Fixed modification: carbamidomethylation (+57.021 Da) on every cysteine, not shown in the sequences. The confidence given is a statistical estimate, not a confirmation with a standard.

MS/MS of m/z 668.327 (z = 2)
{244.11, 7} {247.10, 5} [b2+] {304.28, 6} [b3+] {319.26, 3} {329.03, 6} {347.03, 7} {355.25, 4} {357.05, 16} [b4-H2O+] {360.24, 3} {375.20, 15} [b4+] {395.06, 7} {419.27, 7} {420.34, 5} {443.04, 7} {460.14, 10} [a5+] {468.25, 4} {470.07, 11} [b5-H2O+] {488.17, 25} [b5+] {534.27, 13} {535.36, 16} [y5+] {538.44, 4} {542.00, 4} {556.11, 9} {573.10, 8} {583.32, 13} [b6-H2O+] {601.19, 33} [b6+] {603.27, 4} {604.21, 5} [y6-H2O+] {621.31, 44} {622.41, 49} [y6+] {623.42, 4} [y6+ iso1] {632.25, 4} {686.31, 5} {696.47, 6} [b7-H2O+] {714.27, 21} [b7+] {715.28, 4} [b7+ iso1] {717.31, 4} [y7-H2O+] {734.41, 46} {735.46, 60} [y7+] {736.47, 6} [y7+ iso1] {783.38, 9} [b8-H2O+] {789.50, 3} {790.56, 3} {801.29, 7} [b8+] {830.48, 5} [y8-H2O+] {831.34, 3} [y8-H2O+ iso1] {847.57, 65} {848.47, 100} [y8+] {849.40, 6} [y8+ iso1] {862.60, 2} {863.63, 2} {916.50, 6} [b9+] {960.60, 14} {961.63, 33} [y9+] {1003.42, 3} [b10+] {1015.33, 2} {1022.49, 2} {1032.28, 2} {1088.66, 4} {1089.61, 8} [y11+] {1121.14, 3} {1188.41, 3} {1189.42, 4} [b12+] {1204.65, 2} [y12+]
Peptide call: MDGAIILSDSGQ(+0.98)K
Match confidence: very high
Also possible: n/a
Formula: C55H94N14O22S
Monoisotopic mass: 1334.6388 Da
Explained intensity: 62%
Bonds covered: 11 of 12
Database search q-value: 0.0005
Protein match: DNA integrity scanning protein DisA (disA, P37573)
Observed mass: 1334.639 Da
Residues the ladder does not order: G11-Q12

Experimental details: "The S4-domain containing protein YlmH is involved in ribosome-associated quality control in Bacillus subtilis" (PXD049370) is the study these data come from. The analysed material came from Bacillus subtilis subsp. subtilis str. 168. Sample conditions: strain: 168; material: cells; medium: LB; extract: anti-FLAG affinity pull-down, in-gel tryptic digest. Enzyme: trypsin. The experiment used Q Exactive Plus as its mass spectrometer. Fragment masses are of low resolution, good to about 0.5 m/z.